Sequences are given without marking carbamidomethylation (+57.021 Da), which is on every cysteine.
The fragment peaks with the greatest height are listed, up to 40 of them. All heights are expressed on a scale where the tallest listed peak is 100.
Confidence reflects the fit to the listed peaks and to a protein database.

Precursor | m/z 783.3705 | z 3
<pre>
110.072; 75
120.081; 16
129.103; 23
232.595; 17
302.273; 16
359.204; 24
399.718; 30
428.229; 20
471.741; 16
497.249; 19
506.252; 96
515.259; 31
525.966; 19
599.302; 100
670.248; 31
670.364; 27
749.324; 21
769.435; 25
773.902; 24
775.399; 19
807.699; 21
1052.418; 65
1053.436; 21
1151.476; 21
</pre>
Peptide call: RVYELHGSSPAVSSEECTPSR
P(correct): 0.90
Formula: C97H154N30O36S; Calculated mass: 2347.0863 Da; Explained intensity: 61%; Bonds covered: 8 of 20; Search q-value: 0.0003; Neutral mass: 2347.090 Da; Order not shown by the fragments: R1-H6, P10-A11, S13-E15, E16-T18, P19-R21
Peak identities:
359.204 y3
749.324 y6
1052.418 y9
399.718 b6++
428.229 b7++
471.741 b8++
515.259 b9++
599.302 b11++
506.252 b9-H2O++
110.072 H immonium

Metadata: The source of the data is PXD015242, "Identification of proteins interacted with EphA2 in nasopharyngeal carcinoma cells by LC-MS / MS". Organism(s): Homo sapiens. Sample details: strain: 5-8F nasopharyngeal carcinoma cell line; material: cell lysate; health: nasopharyngeal carcinoma; extract: anti-EphA2 co-immunoprecipitate, SDS-PAGE in-gel tryptic digest. Enzymatic digestion was performed using trypsin. Mass spectrometer: Q Exactive. Fragmentation method: HCD.